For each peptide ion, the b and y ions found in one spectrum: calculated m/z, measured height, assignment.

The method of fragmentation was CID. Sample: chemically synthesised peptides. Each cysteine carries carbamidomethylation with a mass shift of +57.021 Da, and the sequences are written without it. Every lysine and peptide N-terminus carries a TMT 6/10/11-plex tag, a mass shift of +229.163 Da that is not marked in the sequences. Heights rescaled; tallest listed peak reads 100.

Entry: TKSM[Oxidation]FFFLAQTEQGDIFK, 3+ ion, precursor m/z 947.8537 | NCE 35
<peaks>
331.218 (1) (b_1)
344.742 (2) (b_2++)
376.276 (31) (y_1)
388.258 (1) (b_3++)
461.775 (8) (b_4++)
523.344 (55) (y_2)
533.293 (1) (y_7++)
535.309 (4) (b_5++)
583.816 (4) (y_8++)
608.844 (25) (b_6++)
636.428 (51) (y_3)
647.846 (3) (y_9++)
682.378 (57) (b_7++)
683.364 (18) (y_10++)
688.476 (6) (b_2)
738.920 (90) (b_8++)
739.906 (26) (y_11++)
751.455 (28) (y_4)
774.438 (96) (b_9++)
775.508 (17) (b_3)
808.477 (87) (y_5)
813.440 (5) (y_12++)
838.468 (100) (b_10++)
886.975 (6) (y_13++)
888.992 (56) (b_11++)
922.543 (12) (b_4)
936.535 (32) (y_6)
953.513 (8) (b_12++)
1017.542 (66) (b_13++)
1034.027 (3) (y_15++)
1046.053 (12) (b_14++)
1065.578 (41) (y_7)
1069.612 (6) (b_5)
1077.543 (2) (y_16++)
1103.566 (64) (b_15++)
1160.108 (62) (b_16++)
1166.625 (55) (y_8)
1216.680 (7) (b_6)
1233.643 (30) (b_17++)
1256.172 (1) (y_17++)
1294.684 (17) (y_9)
1363.748 (6) (b_7)
1365.721 (20) (y_10)
1476.833 (7) (b_8)
1478.805 (7) (y_11)
1547.870 (10) (b_9)
1625.874 (2) (y_12)
1675.928 (4) (b_10)
</peaks>

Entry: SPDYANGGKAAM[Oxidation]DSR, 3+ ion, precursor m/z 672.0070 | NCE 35
<peaks>
262.151 (69) (y_2)
317.202 (12) (b_1)
529.282 (44) (b_3)
710.385 (6) (b_10++)
743.370 (31) (y_12++)
745.904 (6) (b_11++)
849.409 (25) (y_14++)
877.425 (100) (b_6)
</peaks>

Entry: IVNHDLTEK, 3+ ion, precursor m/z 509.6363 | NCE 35
<peaks>
253.163 (1) (y_2++)
347.216 (13) (b_4++)
360.229 (2) (y_4++)
376.276 (20) (y_1)
404.729 (100) (b_5++)
442.323 (2) (b_2)
461.271 (37) (b_6++)
486.272 (3) (y_6++)
505.318 (10) (y_2)
556.366 (14) (b_3)
576.317 (9) (b_8++)
606.366 (55) (y_3)
693.424 (4) (b_4)
719.450 (28) (y_4)
808.451 (2) (b_5)
834.477 (8) (y_5)
</peaks>

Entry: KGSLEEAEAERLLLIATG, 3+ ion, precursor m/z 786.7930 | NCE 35
<peaks>
487.308 (5) (b_5++)
551.829 (11) (b_6++)
587.376 (11) (y_6)
628.864 (11) (y_12++)
651.869 (9) (b_8++)
687.387 (7) (b_9++)
693.385 (2) (y_13++)
751.909 (4) (b_10++)
829.959 (5) (b_11++)
856.561 (4) (y_8)
886.475 (7) (y_17++)
943.043 (32) (b_13++)
985.604 (5) (y_9)
999.585 (100) (b_14++)
1056.641 (88) (y_10)
1091.646 (53) (b_16++)
1102.651 (4) (b_6)
1256.721 (2) (y_12)
</peaks>

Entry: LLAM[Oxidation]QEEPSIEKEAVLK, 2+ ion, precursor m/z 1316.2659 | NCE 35
<peaks>
489.360 (10) (y_2)
527.375 (10) (b_3)
659.465 (10) (y_4)
786.492 (10) (y_10++)
931.512 (10) (b_6)
1060.555 (40) (b_7)
1072.090 (20) (b_15++)
1128.632 (20) (b_16++)
1145.142 (10) (y_16++)
1145.766 (30) (y_6)
1274.808 (40) (y_7)
1486.766 (10) (b_11)
1571.977 (100) (y_10)
1701.020 (30) (y_11)
1830.062 (10) (y_12)
</peaks>

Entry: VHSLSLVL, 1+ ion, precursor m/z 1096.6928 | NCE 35
<peaks>
466.298 (5) (b_2)
553.330 (6) (b_3)
666.414 (12) (b_4)
753.446 (16) (b_5)
768.461 (7) (y_7)
866.530 (42) (b_6)
965.598 (100) (b_7)
</peaks>

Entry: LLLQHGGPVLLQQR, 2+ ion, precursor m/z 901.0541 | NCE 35
<peaks>
303.178 (2) (y_2)
343.254 (33) (b_1)
431.236 (6) (y_3)
455.777 (5) (y_8++)
456.338 (52) (b_2)
474.795 (4) (b_7++)
484.288 (2) (y_9++)
544.320 (13) (y_4)
552.817 (5) (y_10++)
569.422 (45) (b_3)
572.856 (11) (b_9++)
629.398 (15) (b_10++)
657.404 (18) (y_5)
673.389 (3) (y_12++)
685.940 (8) (b_11++)
697.481 (77) (b_4)
729.931 (11) (y_13++)
749.969 (8) (b_12++)
756.473 (2) (y_6)
813.998 (11) (b_13++)
834.540 (49) (b_5)
853.525 (24) (y_7)
891.561 (36) (b_6)
910.547 (25) (y_8)
948.583 (15) (b_7)
967.568 (100) (y_9)
1045.636 (2) (b_8)
1104.627 (100) (y_10)
1144.704 (16) (b_9)
1232.686 (49) (y_11)
1257.788 (19) (b_10)
1345.770 (37) (y_12)
1370.872 (11) (b_11)
1458.854 (21) (y_13)
1498.931 (4) (b_12)
1626.989 (11) (b_13)
</peaks>

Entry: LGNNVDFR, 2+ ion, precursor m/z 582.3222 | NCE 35
<peaks>
175.119 (1) (y_1)
322.187 (83) (y_2)
343.254 (2) (b_1)
628.362 (2) (b_4)
727.430 (3) (b_5)
821.390 (3) (y_7)
842.457 (100) (b_6)
989.525 (2) (b_7)
</peaks>

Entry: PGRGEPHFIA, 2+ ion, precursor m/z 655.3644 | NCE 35
<peaks>
363.708 (3) (b_5++)
480.764 (44) (b_7++)
540.346 (25) (b_3)
554.298 (100) (b_8++)
584.319 (11) (y_5)
597.367 (16) (b_4)
610.841 (47) (b_9++)
726.410 (25) (b_5)
823.462 (1) (b_6)
960.521 (5) (b_7)
</peaks>

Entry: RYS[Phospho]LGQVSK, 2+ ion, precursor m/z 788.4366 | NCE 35
<peaks>
376.276 (47) (y_1)
386.271 (28) (b_1)
415.212 (1) (b_4++)
463.308 (39) (y_2)
549.335 (18) (b_2)
562.376 (31) (y_3)
595.805 (3) (y_8++)
600.802 (82) (b_8++)
690.435 (64) (y_4)
716.333 (17) (b_3)
747.456 (100) (y_5)
829.417 (8) (b_4)
860.540 (76) (y_6)
886.439 (6) (b_5)
1014.497 (18) (b_6)
1027.539 (17) (y_7)
1113.566 (21) (b_7)
1190.602 (17) (y_8)
1200.598 (6) (b_8)
</peaks>